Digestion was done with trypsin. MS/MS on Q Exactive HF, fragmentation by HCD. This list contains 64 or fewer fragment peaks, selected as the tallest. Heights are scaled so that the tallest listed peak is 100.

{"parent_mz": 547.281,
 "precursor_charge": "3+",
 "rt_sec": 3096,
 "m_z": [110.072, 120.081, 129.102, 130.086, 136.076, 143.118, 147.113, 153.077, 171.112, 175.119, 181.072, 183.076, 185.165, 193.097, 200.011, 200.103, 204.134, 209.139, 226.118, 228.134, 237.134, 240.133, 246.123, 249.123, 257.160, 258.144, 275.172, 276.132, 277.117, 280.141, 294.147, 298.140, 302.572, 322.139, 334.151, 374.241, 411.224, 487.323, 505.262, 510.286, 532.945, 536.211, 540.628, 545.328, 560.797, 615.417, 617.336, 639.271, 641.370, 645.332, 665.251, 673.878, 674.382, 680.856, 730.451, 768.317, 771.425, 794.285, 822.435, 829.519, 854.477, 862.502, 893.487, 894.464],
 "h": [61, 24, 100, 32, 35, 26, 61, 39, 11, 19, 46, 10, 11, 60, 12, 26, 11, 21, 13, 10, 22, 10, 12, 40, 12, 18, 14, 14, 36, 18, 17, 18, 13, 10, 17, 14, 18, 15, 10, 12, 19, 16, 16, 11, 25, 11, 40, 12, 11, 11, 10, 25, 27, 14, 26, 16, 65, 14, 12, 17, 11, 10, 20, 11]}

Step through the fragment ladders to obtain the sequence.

The neutral mass of the precursor (m/z 547.281, 3+) is 1638.821 Da.

Start at 19.018 (water plus a proton) and follow the y series from the C-terminus:
y1 147.113: +128.095 = K
y2 275.172: +128.059 = Q
y3 374.241: +99.069 = V
y4 487.323: +113.082 = L/I
y5 615.417: +128.094 = K
y6 730.451: +115.034 = D
y7 829.519: +99.068 = V
Spacing between the final y ion and MH+: 810.31 = residues not identified by this step

b ladder, read from the N-terminal end, beginning with a proton (1.007):
b1 181.072: +180.065 = H with the terminal +43.01
b2 280.141: +99.069 = V

Between the cleavages of b 280.141 and y 829.519, by the precursor mass: 531.18 = residues not identified by this step

That gives [+43.0058]-HV{531.18}VDKLVQK; these steps do not settle the rest. L = Leu or Ile.

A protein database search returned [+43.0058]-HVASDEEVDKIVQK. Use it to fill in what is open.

ASDEE accounts for the 531.18 gap (calc. 531.181).
The whole peptide comes to 1638.821 Da, against 1638.821 measured.

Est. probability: 0.90
Annotation: 110.07 [Imm-H], 129.10 [y1-H2O], 130.09 [y1-NH3], 147.11 [y1], 153.08 [a1], 181.07 [b1], 257.16 [y2-H2O], 258.14 [y2-NH3], 275.17 [y2], 277.12 [b5++], 280.14 [b2], 374.24 [y3], 487.32 [y4], 615.42 [y5], 645.33 [y11++], 680.86 [y12++], 730.45 [y6], 829.52 [y7]